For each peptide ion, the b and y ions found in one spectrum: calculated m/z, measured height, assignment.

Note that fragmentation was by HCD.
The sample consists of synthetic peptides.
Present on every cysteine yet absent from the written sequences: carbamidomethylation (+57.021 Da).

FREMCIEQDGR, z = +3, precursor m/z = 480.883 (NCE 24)
175.12	2	y_1
232.14	33	y_2
238.12	4	y_4 2+
302.64	6	y_5 2+
304.18	1	b_2
347.17	33	y_3
359.18	4	y_6 2+
362.65	35	b_5 2+
419.19	8	b_6 2+
433.22	7	b_3
439.20	2	y_7 2+
475.23	91	y_4
483.71	5	b_7 2+
564.26	28	b_4
569.24	9	y_9 2+
604.27	100	y_5
717.35	21	y_6
724.29	98	b_5
837.37	42	b_6
966.42	9	b_7

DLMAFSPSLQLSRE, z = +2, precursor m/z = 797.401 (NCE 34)
148.06	17	y_1
229.12	63	b_2
304.16	2	y_2
360.16	53	b_3
391.19	10	y_3
431.20	26	b_4
465.26	13	y_8 2+
504.28	10	y_4
578.26	3	b_5
632.34	11	y_5
745.42	5	y_6
832.45	10	y_7
929.51	100	y_8
1016.54	84	y_9
1163.61	54	y_10
1234.64	30	y_11
1365.68	5	y_12

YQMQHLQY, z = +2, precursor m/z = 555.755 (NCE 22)
182.08	28	y_1
292.13	79	b_2
310.14	11	y_2
401.19	5	b_6 2+
410.19	7	y_6 2+
423.17	5	b_3
423.22	3	y_3
465.22	71	b_7 2+
474.22	10	y_7 2+
551.23	3	b_4
560.28	13	y_4
801.37	23	b_6
819.38	100	y_6
929.43	30	b_7
947.44	10	y_7

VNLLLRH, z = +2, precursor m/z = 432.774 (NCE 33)
156.08	92	y_1
214.12	91	b_2
269.68	4	y_4 2+
312.18	16	y_2
326.22	8	y_5 2+
327.20	17	b_3
383.24	9	y_6 2+
425.26	79	y_3
538.35	100	y_4
651.43	87	y_5
709.47	5	b_6
765.47	64	y_6

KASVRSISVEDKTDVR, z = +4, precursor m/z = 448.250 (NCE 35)
175.12	12	y_1
245.63	1	y_4 2+
274.19	100	y_2
309.68	7	y_5 2+
367.20	8	y_6 2+
389.21	16	y_3
415.25	3	b_8 2+
431.72	2	y_7 2+
464.78	3	b_9 2+
490.26	38	y_4
524.77	1	y_9 2+
529.30	3	b_10 2+
530.95	7	y_14 3+
554.63	18	y_15 3+
586.82	4	b_11 2+
618.36	8	y_5
701.39	10	b_13 2+
733.38	11	y_6
752.41	1	y_13 2+
829.49	2	b_8
862.43	7	y_7
928.56	1	b_9

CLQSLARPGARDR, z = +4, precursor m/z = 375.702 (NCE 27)
175.12	43	y_1
274.12	7	b_2
300.17	9	y_8 3+
336.18	11	y_6 2+
337.87	11	y_9 3+
366.88	63	y_10 3+
404.22	93	b_11 3+
409.56	100	y_11 3+
447.26	48	y_12 3+
449.75	24	y_8 2+
506.29	9	y_9 2+
549.81	17	y_10 2+
613.84	6	y_11 2+

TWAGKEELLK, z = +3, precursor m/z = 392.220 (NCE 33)
147.11	100	y_1
260.20	51	y_2
288.13	15	b_2
373.28	21	y_3
380.23	16	y_6 2+
408.74	33	y_7 2+
444.26	47	y_8 2+
502.32	19	y_4
631.37	51	y_5
759.46	9	y_6
816.48	25	y_7
887.52	13	y_8